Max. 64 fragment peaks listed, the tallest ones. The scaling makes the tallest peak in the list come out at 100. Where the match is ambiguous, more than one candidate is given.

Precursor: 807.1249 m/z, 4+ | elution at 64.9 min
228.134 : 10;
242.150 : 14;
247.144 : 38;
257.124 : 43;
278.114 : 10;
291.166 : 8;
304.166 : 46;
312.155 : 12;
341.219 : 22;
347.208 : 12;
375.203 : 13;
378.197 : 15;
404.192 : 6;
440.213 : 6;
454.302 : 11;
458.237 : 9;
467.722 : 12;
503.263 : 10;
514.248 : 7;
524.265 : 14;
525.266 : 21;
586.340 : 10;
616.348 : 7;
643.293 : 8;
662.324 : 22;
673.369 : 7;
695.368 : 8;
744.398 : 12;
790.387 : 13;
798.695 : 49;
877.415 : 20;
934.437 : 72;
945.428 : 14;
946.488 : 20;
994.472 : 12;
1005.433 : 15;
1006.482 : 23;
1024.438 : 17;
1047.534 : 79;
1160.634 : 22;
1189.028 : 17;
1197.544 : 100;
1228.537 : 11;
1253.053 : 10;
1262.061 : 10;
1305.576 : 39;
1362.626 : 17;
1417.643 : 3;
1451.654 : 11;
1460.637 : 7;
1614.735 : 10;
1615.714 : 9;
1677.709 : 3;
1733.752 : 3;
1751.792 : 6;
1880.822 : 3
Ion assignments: 228.134 int(VGA), 242.150 int(QL), 247.144 b2, 257.124 int(GAQ), 291.166 y3, 304.166 b3, 312.155 y9+++, 347.208 a4, 375.203 b4, 378.197 y4, 467.722 y9++, 503.263 b5, 514.248 int(PSSLE), 524.265 y10++, 525.266 y5, 616.348 b6, 643.293 int(PSSLEE), 662.324 y6, 790.387 y7, 798.695 y22+++, 877.415 y8, 934.437 y9, 945.428 b17++, 1005.433 y18++, 1047.534 y10, 1189.028 y22-NH3++, 1197.544 y22++, 1253.053 y23-H2O++, 1262.061 y23++, 1305.576 y24++, 1417.643 y26-NH3++, 1451.654 y14, 1614.735 y15, 1733.752 y16-H2O, 1751.792 y16, 1880.822 y17
Match: FVGAQLSEPSSLEEHYDCSVLGSQHFSSGK
How sure: 99%
Runners-up: none found
PTMs: none | Backbone bonds with an ion: 21 of 29 | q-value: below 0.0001 | Organism: Mus musculus | Precursor neutral mass: 3224.470 Da

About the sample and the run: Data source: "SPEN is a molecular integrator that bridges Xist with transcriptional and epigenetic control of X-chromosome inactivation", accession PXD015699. Species sampled: Mus musculus. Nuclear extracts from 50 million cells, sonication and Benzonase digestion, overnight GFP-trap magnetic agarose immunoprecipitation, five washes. Experimental condition: material: nuclear extract; extract: GFP-trap immunoprecipitate. Digestion protease: trypsin. Tandem mass spectra were obtained on Q Exactive HF-X by means of HCD fragmentation.